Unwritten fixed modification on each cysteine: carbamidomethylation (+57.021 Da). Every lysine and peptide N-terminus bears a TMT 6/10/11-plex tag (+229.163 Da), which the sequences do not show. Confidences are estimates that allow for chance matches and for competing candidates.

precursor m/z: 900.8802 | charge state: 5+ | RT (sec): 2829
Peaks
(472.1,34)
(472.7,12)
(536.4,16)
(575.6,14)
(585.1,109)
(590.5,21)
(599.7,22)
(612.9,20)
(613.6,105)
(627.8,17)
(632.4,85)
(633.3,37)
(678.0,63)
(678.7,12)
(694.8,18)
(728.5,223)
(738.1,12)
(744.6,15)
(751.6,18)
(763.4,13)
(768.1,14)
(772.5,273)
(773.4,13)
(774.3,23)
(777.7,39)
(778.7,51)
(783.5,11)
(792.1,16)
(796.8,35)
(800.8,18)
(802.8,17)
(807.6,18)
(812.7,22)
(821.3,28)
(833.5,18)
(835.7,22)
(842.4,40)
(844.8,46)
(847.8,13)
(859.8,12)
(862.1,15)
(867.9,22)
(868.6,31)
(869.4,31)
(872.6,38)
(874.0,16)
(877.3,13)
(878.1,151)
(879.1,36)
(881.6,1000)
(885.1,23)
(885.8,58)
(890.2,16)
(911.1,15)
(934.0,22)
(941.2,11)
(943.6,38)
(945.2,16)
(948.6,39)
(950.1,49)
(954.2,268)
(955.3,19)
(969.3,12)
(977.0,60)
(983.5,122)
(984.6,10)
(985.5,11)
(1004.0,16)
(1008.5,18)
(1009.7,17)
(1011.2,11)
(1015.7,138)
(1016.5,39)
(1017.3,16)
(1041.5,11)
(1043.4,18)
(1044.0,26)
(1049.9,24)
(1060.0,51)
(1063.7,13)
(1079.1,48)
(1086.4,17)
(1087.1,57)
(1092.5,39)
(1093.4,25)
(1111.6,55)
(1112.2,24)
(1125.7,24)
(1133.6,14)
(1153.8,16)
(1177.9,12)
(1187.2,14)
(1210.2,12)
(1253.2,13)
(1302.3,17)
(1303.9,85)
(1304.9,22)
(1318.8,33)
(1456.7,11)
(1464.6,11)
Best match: SLDGAAAAESTDRS[+79.9663]PRPTSAPAIAQSQVTEGPGAPIKK 0.70; alternatively SLDGAAAAES[+79.9663]TDRSPRPTSAPAIAQSQVTEGPGAPIKK 0.05
The doubt is over which residue is modified.
Peak identities, assuming the first: y7++ (585.1), y8++ (613.6), y9++ (678.0), y10++ (728.5), b14-H3PO4++ (772.5), prec-H3PO4^5 (881.6), y4+ (943.6), y24+++ (954.2), b9+ or b28+++ (1015.7), y22++ (1303.9), b12+ (1318.8)

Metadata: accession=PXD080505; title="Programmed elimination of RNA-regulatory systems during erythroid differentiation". Species listed for the study: Homo sapiens and Mus musculus. Proteolysis was carried out with trypsin. The technique used to fragment the peptides was CID. Fragment tolerance: 0.5 m/z.